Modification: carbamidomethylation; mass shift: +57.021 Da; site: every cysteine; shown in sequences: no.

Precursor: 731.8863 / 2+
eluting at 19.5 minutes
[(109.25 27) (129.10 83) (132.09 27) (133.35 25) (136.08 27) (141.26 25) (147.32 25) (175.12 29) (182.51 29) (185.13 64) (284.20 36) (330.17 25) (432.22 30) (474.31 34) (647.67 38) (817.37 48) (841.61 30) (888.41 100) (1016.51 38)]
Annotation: 175.12 = y1, 432.22 = y4, 817.37 = y8, 888.41 = y9, 1016.51 = y10, 185.13 = b2, 284.20 = b3, 136.08 = Y immonium
Top hit: LAVYKAGAQEGAER [firm, 99%]
Mods: none; Chemical formula: C63H103N19O21; Theoretical neutral mass: 1461.7576 Da; Mass error: +0.3 ppm; Matched intensity: 50%; Neutral mass: 1461.758 Da; Residues the ladder does not order: L1-A2, G7-E10, G11-E13

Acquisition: This one is from Rattus rattus. Conditions of this sample: material: limb bone; extract: acid-insoluble guanidine hydrochloride extract. Digestion: trypsin. The instrument used was Q Exactive HF.